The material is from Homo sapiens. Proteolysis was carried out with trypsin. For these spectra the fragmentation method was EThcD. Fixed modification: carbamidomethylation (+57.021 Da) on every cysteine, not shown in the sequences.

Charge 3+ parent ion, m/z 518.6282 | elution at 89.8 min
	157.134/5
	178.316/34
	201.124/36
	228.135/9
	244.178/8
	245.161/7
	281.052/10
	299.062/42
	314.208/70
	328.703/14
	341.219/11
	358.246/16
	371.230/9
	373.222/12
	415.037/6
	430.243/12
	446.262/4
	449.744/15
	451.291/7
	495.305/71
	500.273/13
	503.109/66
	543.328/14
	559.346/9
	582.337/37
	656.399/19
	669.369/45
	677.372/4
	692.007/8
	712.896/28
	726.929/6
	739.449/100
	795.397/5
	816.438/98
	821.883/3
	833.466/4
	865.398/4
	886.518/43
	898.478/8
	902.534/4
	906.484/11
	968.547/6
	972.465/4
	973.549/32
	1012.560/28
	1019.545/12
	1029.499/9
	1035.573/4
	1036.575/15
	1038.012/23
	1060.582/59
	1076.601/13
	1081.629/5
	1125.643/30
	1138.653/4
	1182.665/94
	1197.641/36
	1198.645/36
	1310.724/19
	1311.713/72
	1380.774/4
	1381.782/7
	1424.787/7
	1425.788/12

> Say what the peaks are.
446.262 (y4), 559.346 (y5), 656.399 (y6), 328.703 (y6^2+), 902.534 (y8), 1076.601 (y10), 244.178 (z2), 373.222 (z3), 430.243 (z4), 543.328 (z5), 739.449 (z7), 886.518 (z8), 973.549 (z9), 1060.582 (z10), 1197.641 (z11), 1310.724 (z12), 228.135 (b2), 341.219 (b3), 898.478 (b8), 449.744 (b8^2+), 245.161 (c2), 358.246 (c3), 495.305 (c4), 582.337 (c5), 669.369 (c6), 816.438 (c7), 1012.560 (c9), 1125.643 (c10), 1182.665 (c11), 1311.713 (c12), 1424.787 (c13), 712.896 (c13^2+), 371.230 (y3-18), 1198.645 (z11+1), 1425.788 (c13 isotope)

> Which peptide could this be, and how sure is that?
INLHSSFVPLGELK
ID confidence: 0.99

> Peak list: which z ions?
z2, z3, z4, z5, z7, z8, z9, z10, z11 and z12.

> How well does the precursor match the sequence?
theoretical_mz=518.6277; error=+0.9 ppm.

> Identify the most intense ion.
The signal at m/z 739.449 is annotated z7: the last 7 residues (VPLGELK), charge 1+.

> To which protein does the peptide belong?
Pro-epidermal growth factor (EGF, P01133), residues 283 to 296.